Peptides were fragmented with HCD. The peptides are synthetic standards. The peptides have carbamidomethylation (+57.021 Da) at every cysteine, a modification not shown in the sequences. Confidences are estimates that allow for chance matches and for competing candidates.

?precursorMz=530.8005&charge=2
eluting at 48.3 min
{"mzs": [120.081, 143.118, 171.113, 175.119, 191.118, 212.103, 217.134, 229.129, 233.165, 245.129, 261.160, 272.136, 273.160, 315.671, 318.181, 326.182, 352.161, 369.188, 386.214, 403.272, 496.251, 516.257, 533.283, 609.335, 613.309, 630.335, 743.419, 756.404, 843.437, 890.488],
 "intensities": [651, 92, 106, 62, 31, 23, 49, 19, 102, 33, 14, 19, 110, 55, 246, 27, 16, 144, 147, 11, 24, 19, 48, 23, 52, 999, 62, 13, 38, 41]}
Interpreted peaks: 175.119 y1; 386.214 y3; 533.283 y4; 630.335 y5; 315.671 y5++; 743.419 y6; 890.488 y7; 171.113 b2; 318.181 b3; 272.136 y2-NH3; 369.188 y3-NH3; 516.257 y4-NH3; 613.309 y5-NH3; 143.118 a2; 212.103 internal PN; 217.134 internal PF-CO; 233.165 internal LF-CO; 245.129 internal PF; 261.160 internal LF; 120.081 F immonium
Hits:
1. GLFIPFPNR	0.99
Formula: C52H77N13O11; Precursor error: -0.1 ppm; Intensity explained: 91%
Probably mixed in: AFSFLSSFR (2+, m/z 531.27): 496.251 y4; 609.335 y5; 756.404 y6; 843.437 y7